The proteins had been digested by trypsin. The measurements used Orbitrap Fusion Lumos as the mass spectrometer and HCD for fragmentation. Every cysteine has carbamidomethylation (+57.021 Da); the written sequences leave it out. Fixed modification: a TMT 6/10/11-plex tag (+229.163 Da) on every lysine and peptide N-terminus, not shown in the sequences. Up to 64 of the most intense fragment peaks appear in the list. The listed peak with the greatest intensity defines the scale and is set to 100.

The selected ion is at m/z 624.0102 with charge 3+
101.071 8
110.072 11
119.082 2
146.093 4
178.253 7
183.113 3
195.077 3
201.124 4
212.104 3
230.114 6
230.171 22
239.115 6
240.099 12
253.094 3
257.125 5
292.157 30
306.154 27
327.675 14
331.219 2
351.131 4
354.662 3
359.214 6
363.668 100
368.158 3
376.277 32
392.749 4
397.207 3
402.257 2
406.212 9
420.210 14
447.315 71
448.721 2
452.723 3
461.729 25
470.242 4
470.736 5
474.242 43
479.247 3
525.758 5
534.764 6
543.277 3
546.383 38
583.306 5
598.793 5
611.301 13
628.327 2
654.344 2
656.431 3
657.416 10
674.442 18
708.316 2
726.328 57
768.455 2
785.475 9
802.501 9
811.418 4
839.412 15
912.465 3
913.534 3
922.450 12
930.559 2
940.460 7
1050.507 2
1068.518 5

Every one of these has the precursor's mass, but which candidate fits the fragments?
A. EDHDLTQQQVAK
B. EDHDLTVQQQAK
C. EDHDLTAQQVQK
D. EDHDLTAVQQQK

A
Matched ions (b and y): 19 for A, 13 for B, 12 for C and 12 for D.

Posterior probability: 99%
Fragment annotation:
mz,ion
376.277,y1
447.315,y2
546.383,y3
674.442,y4
802.501,y5
930.559,y6
359.214,b1
474.242,b2
611.301,b3
306.154,b3 2+
726.328,b4
363.668,b4 2+
839.412,b5
420.210,b5 2+
940.460,b6
470.736,b6 2+
1068.518,b7
534.764,b7 2+
598.793,b8 2+
656.431,y4-H2O
657.416,y4-NH3
785.475,y5-NH3
913.534,y6-NH3
708.316,b4-H2O
354.662,b4-H2O 2+
922.450,b6-H2O
461.729,b6-H2O 2+
1050.507,b7-H2O
525.758,b7-H2O 2+
331.219,a1
583.306,a3
811.418,a5
912.465,a6
212.104,int. TQ-H2O
230.114,int. TQ
253.094,int. DH
257.125,int. QQ
101.071,imm(Q)
110.072,imm(H)
230.171,cleaved tag